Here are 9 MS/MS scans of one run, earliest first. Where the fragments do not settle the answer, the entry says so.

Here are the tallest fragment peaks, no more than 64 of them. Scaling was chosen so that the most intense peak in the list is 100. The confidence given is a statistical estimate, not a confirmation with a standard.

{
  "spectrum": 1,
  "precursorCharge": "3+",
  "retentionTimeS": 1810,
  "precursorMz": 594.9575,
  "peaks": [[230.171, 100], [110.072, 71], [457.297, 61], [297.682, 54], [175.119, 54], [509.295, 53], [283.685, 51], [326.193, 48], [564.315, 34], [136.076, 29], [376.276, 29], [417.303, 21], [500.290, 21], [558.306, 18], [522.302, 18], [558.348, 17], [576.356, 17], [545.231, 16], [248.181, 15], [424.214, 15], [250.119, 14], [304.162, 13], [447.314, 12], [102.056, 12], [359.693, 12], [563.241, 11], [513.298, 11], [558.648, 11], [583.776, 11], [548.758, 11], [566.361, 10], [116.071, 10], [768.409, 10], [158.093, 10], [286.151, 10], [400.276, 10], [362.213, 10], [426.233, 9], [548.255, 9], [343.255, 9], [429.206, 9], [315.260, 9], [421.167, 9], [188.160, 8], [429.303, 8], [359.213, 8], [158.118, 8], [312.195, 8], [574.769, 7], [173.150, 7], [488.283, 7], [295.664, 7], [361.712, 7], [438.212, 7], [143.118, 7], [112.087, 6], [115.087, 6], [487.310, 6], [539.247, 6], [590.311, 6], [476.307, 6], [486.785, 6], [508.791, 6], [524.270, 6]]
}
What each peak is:
- 175.119: y1 +R
- 304.162: y2 +E
- 488.283: y4 +AL
- 343.255: b1 +(+229.16)-I
- 400.276: b2 +G
- 457.297: b3 +G
- 297.682: b4^2 +H
- 326.193: b5^2 +G
- 361.712: b6^2 +A
- 438.212: b7^2 +E(+23.96)
- 548.255: b9^2 +YG
- 583.776: b10^2 +A
- 158.093: y1-NH3
- 286.151: y2-H2O
- 429.206: b7-H2O^2
- 539.247: b9-H2O^2
- 574.769: b10-H2O^2
- 315.260: a1
- 429.303: a3
- 102.056: Imm-E
- 110.072: Imm-H
- 112.087: Imm-R-NH3
- 136.076: Imm-Y
- 230.171: tag ion
- 548.758: b9^2 iso1
Possible sequences: {"(+229.16)-IGGHGAEYGAEALER with an aluminium ion in place of three protons (+23.958 Da); the site is not settled": 0.90}

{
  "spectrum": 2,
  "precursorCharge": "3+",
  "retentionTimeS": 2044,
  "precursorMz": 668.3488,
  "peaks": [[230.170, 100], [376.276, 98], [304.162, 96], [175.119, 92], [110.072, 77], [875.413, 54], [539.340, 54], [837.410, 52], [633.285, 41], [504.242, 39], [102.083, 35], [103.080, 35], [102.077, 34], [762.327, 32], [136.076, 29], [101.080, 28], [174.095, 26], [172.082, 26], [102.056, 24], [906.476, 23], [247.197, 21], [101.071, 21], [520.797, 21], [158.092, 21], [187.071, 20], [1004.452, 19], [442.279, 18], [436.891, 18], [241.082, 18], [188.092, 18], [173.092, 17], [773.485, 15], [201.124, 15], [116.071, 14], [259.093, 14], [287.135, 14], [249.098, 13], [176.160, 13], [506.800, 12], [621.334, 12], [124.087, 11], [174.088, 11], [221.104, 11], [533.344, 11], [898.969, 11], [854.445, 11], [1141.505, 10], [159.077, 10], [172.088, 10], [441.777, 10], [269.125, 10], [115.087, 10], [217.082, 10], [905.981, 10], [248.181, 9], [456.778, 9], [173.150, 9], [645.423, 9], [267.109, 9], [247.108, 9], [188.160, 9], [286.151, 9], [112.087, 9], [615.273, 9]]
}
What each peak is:
- 376.276: y1 +K(+229.16)
- 539.340: y2 +Y
- 854.445: y5 +GEE
- 621.334: b5
- 837.410: b7 +TD
- 101.071: Imm-Q
- 102.056: Imm-E
- 112.087: Imm-R-NH3
- 136.076: Imm-Y
- 230.170: tag ion
Possible sequences: {"TRYTVTDLQAGEEYK(+229.16)": 0.80}

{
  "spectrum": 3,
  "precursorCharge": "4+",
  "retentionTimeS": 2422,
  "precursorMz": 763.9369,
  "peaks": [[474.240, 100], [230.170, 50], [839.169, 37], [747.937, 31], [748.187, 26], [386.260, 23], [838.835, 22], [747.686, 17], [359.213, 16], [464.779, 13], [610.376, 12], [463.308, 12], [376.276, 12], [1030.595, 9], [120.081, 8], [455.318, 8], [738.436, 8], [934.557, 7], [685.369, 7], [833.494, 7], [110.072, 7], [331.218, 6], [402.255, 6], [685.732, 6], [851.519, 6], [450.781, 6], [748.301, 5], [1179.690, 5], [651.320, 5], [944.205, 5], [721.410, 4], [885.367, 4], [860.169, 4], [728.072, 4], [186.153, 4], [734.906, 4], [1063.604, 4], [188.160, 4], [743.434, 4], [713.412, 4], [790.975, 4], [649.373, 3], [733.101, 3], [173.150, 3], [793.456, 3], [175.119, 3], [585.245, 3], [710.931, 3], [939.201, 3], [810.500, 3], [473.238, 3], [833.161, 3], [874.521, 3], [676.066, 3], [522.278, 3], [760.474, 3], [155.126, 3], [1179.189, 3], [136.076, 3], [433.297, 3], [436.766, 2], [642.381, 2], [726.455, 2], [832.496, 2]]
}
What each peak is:
- 376.276: y1 +K(+229.16)
- 463.308: y2 +S
- 610.376: y3 +F
- 738.436: y4 +Q
- 851.519: y5 +I
- 860.169: y16^3
- 359.213: b1 +(+229.16)-E
- 474.240: b2 +D
- 464.779: b4^2 +PK(+229.16)
- 685.369: b8^2
- 734.906: b9^2 +V
- 642.381: b11^3 +VK(+229.16)
- 721.410: y4-NH3
- 934.557: y6-CH4SO
- 1063.604: y7-CH4SO
- 331.218: a1
- 747.686: precursor-CH4SO^4
- 120.081: Imm-F
- 230.170: tag ion
- 747.937: precursor-CH4SO^4 iso1
- 748.187: precursor-CH4SO^4 iso2
Possible sequences: {"(+229.16)-EDPK(+229.16)PSQEVVK(+229.16)EM(+15.99)IQFSK(+229.16) at M+1": 0.99}
Explained intensity: 60%
Bond coverage: 11 of 17

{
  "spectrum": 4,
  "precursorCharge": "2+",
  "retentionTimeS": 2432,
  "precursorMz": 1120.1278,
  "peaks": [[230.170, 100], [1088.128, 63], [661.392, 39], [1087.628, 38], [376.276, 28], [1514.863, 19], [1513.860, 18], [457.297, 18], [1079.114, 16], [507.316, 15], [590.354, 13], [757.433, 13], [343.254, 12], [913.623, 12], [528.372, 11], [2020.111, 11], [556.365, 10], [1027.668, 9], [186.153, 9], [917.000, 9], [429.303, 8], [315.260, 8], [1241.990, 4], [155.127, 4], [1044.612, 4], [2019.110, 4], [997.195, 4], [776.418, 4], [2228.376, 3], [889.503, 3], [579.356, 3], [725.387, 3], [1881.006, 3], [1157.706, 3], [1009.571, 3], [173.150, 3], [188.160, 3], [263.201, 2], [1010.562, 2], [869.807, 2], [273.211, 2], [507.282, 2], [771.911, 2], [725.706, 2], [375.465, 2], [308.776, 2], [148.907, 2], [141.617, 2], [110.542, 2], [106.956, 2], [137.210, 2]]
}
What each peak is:
- 376.276: y1 +K(+229.16)
- 507.316: y2 +M
- 725.387: y4 +AM(+15.99)
- 343.254: b1 +(+229.16)-L
- 457.297: b2 +N
- 556.365: b3 +V
- 913.623: b4 +K(+229.16)
- 1027.668: b5 +N
- 1513.860: b9
- 757.433: b9^2
- 590.354: y3-CH4SO
- 661.392: y4-CH4SO
- 776.418: y5-CH4SO
- 889.503: y6-CH4SO
- 315.260: a1
- 429.303: a2
- 528.372: a3
- 1087.628: precursor-CH4SO^2
- 230.170: tag ion
- 1088.128: precursor-CH4SO^2 iso1
- 1514.863: b9 iso1
Possible sequences: {"(+229.16)-LNVK(+229.16)NEELDAM(+15.99)MK(+229.16) at M+1": 0.98}
Explained intensity: 80%
Bond coverage: 8 of 12

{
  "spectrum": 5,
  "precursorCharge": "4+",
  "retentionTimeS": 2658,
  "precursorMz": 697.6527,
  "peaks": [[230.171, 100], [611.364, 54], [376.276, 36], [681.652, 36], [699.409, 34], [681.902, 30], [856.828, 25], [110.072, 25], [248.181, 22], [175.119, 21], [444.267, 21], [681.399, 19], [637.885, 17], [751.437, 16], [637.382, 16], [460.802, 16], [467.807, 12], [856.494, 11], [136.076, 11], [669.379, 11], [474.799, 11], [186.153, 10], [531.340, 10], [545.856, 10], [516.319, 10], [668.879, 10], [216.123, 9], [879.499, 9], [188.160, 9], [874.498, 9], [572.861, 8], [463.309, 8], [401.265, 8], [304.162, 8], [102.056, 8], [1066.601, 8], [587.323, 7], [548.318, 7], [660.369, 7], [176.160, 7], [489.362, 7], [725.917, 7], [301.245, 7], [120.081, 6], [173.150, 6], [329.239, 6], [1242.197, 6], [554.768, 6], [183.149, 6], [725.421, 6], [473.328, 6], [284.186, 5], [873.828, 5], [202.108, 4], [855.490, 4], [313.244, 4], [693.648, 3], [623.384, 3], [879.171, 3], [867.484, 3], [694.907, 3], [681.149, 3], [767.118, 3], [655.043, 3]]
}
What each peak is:
- 376.276: y1 +K(+229.16)
- 463.309: y2 +S
- 467.807: y4^2 +NK(+229.16)
- 611.364: y7^2 +GTE
- 668.879: y8^2 +D
- 725.421: y9^2 +L
- 329.239: b1 +(+229.16)-V
- 444.267: b2 +D
- 401.265: b3^2 +K(+229.16)
- 474.799: b4^2 +F
- 548.318: b5^2 +M(+15.99)
- 669.379: b7^2 +IE
- 725.917: b8^2 +L
- 660.369: b7-H2O^2
- 301.245: a1
- 681.399: precursor-CH4SO^4
- 102.056: Imm-E
- 120.081: Imm-F
- 230.171: tag ion
- 681.652: precursor-CH4SO^4 iso1
- 681.902: precursor-CH4SO^4 iso2
Possible sequences: {"(+229.16)-VDK(+229.16)FM(+15.99)IELDGTENK(+229.16)SK(+229.16) at M+1": 0.99}
Explained intensity: 50%
Bond coverage: 11 of 15

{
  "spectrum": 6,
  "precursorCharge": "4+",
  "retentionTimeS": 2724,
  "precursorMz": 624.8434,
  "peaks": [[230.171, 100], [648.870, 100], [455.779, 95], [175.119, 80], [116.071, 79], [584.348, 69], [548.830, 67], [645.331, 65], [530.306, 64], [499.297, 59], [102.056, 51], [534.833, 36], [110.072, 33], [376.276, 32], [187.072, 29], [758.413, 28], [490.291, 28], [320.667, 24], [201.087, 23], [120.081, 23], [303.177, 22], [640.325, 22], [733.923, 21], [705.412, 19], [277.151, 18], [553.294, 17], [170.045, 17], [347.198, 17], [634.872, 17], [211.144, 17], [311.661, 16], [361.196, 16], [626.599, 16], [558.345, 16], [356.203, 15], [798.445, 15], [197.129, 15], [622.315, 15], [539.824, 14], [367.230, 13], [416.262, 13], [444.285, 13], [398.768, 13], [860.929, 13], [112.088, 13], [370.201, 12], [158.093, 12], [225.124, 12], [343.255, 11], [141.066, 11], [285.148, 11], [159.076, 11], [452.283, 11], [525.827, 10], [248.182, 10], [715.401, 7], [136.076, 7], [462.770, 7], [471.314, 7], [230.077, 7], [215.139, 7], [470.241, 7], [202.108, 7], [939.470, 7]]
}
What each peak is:
- 175.119: y1 +R
- 303.177: y2 +Q
- 416.262: y3 +L
- 530.306: y4 +N
- 645.331: y5 +D
- 758.413: y6 +I
- 455.779: b4^2
- 158.093: y1-NH3
- 102.056: Imm-E
- 110.072: Imm-H
- 112.088: Imm-R-NH3
- 230.171: tag ion
Possible sequences: {"(+229.16)-K(+229.16)HADTVAELGEQ(+0.98)IDNLQR": 0.70, "(+229.16)-K(+229.16)HADTVAELGEQIDNLQR at M+1": 0.10}
The extra dalton could be deamidation or an isotope peak.

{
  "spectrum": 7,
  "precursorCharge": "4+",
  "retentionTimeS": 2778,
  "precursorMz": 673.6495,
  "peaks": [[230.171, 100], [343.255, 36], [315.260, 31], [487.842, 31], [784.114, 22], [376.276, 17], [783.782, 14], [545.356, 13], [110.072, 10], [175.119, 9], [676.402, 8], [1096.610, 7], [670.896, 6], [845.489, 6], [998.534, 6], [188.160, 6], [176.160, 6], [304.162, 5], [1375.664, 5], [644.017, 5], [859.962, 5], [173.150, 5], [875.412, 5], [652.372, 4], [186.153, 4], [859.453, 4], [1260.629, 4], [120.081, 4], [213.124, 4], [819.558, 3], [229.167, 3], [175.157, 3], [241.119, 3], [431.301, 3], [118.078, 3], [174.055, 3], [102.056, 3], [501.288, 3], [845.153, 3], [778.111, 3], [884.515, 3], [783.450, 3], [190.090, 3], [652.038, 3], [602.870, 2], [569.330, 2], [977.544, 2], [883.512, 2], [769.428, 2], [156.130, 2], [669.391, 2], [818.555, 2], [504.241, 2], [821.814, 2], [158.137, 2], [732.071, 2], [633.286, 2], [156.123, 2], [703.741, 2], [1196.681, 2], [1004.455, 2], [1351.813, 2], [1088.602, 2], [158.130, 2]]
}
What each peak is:
- 376.276: y1 +K(+229.16)
- 431.301: y3^2 +QK(+229.16)
- 487.842: y4^2 +I
- 545.356: y5^2 +D
- 602.870: y6^2 +D
- 676.402: y7^2 +F
- 783.450: y9^2 +VD
- 703.741: y12^3 +GEK(+229.16)
- 783.782: y14^3 +PE(+14.02)
- 343.255: b1 +(+229.16)-I
- 769.428: b5
- 670.896: b8^2 +K(+229.16)VD
- 859.453: b11^2 +FDD
- 315.260: a1
- 669.391: precursor-NH3^4
- 883.512: internal PE(+14.02)GEK(+229.16)V
- 102.056: Imm-E
- 120.081: Imm-F
- 230.171: tag ion
- 784.114: y14^3 iso1
- 859.962: b11^2 iso1
- 884.515: internal PE(+14.02)GEK(+229.16)V iso1
Possible sequences: {"(+229.16)-IPE(+14.02)GEK(+229.16)VDFDDIQK(+229.16)K(+229.16)": 0.45, "(+229.16)-IPEGE(+14.02)K(+229.16)VDFDDIQK(+229.16)K(+229.16)": 0.45}
The fragments leave the site open.

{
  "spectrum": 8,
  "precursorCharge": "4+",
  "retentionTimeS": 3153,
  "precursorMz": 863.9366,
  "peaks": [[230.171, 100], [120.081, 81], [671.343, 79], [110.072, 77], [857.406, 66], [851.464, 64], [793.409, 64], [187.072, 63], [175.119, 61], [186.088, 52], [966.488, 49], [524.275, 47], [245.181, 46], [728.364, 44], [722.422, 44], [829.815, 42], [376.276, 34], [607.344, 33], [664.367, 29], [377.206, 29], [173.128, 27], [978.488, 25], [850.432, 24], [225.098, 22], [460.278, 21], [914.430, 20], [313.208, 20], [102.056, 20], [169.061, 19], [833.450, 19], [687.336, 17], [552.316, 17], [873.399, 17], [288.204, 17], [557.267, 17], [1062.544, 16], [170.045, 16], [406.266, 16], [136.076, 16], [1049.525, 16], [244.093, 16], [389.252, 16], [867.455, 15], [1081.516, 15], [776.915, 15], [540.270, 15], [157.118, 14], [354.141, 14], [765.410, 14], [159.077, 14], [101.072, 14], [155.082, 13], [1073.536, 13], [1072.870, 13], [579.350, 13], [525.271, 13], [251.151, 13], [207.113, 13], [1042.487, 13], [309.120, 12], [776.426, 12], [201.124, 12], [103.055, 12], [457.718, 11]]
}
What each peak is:
- 175.119: y1 +R
- 288.204: y2 +L
- 389.252: y3 +T
- 552.316: y4 +Y
- 722.422: y6 +GL
- 851.464: y7 +E
- 966.488: y8 +D
- 1081.516: y9 +D
- 776.915: y11^2 +NK(+229.16)
- 833.450: y12^2 +L
- 1062.544: y16^2
- 540.270: b2 +(+229.16)-M(+31.99)F
- 687.336: b3 +F
- 873.399: b5 +GE
- 244.093: internal GEG
- 101.072: Imm-Q
- 102.056: Imm-E
- 110.072: Imm-H
- 120.081: Imm-F
- 136.076: Imm-Y
- 230.171: tag ion
Possible sequences: {"(+229.16)-M(+31.99)FFGEGQASLSFSHLNK(+229.16)DDEGLYTLR": 0.90}
Explained intensity: 39%
Bond coverage: 14 of 25

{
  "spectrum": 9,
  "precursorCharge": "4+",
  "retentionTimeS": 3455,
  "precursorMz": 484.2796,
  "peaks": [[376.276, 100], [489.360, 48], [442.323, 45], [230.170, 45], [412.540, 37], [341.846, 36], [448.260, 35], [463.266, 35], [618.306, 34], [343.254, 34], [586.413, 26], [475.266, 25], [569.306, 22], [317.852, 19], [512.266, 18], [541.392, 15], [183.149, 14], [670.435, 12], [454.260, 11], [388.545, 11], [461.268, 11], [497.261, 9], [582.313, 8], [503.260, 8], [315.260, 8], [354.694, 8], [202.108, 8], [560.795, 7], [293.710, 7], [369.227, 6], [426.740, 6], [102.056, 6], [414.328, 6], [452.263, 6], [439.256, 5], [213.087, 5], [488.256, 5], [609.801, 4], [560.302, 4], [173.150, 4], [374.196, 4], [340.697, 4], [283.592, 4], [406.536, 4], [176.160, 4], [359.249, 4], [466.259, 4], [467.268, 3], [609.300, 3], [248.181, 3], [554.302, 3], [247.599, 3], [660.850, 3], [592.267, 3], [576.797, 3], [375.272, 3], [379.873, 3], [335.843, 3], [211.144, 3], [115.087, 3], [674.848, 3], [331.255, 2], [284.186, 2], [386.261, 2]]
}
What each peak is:
- 376.276: y1 +K(+229.16)
- 489.360: y2 +L
- 586.413: y3 +P
- 293.710: y3^2
- 426.740: y5^2 +D(+37.95)L
- 475.266: y6^2 +P
- 343.254: b1 +(+229.16)-L
- 442.323: b2 +V
- 541.392: b3 +V
- 670.435: b4 +E
- 359.249: y1-NH3
- 466.259: y6-H2O^2
- 315.260: a1
- 414.328: a2
- 183.149: internal LP-CO
- 211.144: internal LP
- 213.087: internal DP
- 102.056: Imm-E
- 230.170: tag ion
Possible sequences: {"(+229.16)-LVVEISDPDLPLK(+229.16), carrying a calcium ion in place of two protons (+37.947 Da) at an undetermined site": 0.90}

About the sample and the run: The sample was sourced from Mus musculus. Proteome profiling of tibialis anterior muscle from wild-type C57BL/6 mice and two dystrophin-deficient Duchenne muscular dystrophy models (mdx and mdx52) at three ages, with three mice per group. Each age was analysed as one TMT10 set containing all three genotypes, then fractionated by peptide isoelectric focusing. Sample details: strain: C57BL/6 background; material: tibialis anterior muscle; health: mixed: healthy and Duchenne muscular dystrophy models; time: 16 weeks of age; multiplexed genotypes: wild type, mdx, mdx52 (3 mice each); fraction: IEF fraction 69. Cleaved with trypsin. The instrument in this experiment was Q Exactive; ions were fragmented by HCD.